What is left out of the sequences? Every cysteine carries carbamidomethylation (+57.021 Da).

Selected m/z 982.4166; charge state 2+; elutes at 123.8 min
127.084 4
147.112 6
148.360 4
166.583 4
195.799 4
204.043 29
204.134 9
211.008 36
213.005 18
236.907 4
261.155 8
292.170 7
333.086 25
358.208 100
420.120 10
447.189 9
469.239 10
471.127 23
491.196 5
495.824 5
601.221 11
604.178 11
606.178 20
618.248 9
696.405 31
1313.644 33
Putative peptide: [Carbamyl]-CESCAPGYEGNPIQPGGK (90%)
Modified residues: carbamylation on the N-terminus
Chemical formula: C80H122N24O30S2
Error: -0.7 ppm
Share of listed intensity explained: 64%
Protein's organism: Homo sapiens
Neutral mass: 1962.819 Da
Residues the ladder does not order: C4-A5, P6-N11, P12-Q14
Ion assignments: 147.112 y(1), 204.043 b(1), 204.134 y(2), 261.155 y(3), 333.086 b(2), 358.208 y(4), 420.120 b(3), 447.189 internal PGYE, 469.239 y(5)-NH3, 618.248 internal PGYEGN, 696.405 y(7), 1313.644 y(13)

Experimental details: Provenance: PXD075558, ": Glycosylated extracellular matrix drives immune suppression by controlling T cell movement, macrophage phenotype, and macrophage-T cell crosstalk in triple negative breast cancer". Sample species: Homo sapiens. Protease used: trypsin. Spectra from Q Exactive.